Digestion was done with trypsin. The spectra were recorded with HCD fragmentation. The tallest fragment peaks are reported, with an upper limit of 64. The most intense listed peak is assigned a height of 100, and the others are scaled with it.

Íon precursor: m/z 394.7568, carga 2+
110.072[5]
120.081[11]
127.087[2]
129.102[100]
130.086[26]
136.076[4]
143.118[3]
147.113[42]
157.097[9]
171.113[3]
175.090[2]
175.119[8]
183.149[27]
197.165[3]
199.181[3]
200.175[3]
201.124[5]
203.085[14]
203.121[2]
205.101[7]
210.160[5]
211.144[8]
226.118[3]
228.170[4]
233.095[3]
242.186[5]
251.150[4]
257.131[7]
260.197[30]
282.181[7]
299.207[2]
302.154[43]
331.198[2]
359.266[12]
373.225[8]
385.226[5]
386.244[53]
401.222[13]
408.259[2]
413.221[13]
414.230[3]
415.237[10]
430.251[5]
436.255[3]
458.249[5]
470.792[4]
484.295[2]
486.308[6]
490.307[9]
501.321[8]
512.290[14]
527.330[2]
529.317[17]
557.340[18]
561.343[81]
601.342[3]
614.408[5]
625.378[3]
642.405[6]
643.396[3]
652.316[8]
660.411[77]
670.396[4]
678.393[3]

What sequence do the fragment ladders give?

The precursor, m/z 394.7568 with charge state 2+, has neutral mass 787.499 Da.

With water plus a proton (19.018) as the starting point, the y ladder from the C-terminus reads:
y1 147.113: +128.095 = K
y2 260.197: +113.084 = L/I
y3 359.266: +99.069 = V
y4 490.307: +131.041 = M
y5 561.343: +71.036 = A
y6 660.411: +99.068 = V
The whole peptide (MH+) lies 128.10 above the last y ion, matching K

b series | from N-terminus | start H+ (1.007):
b2 228.170: +227.163 = a mass that would fit K + V
b3 299.207: +71.037 = A
b4 430.251: +131.044 = M
b5 529.317: +99.066 = V
b6 642.405: +113.088 = L/I
Delta (MH+ - H2O - last b): 128.09 = K

Spectrum assigned to KVAMVLK (calc. 787.499 Da). The masses do not tell L from I, so that choice is not read from the ladders.

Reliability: 99%
Fragment assignments:
y1-H2O: 129.102
y1-NH3: 130.086
int VA-CO: 143.118
y1: 147.113
int VA: 171.113
int AM-CO: 175.090
a2: 200.175
int AM: 203.085
b2-H2O: 210.160
b2-NH3: 211.144
b2: 228.170
y2-H2O: 242.186
y2: 260.197
b3-NH3: 282.181
b3: 299.207
int VAM: 302.154
y3: 359.266
parent-NH3++: 386.244
int VAMV: 401.222
b4-NH3: 413.221
int AMVL: 415.237
b4: 430.251
y4: 490.307
a5: 501.321
b5-NH3: 512.290
b5: 529.317
y5: 561.343
a6: 614.408
b6-NH3: 625.378
b6: 642.405
y6: 660.411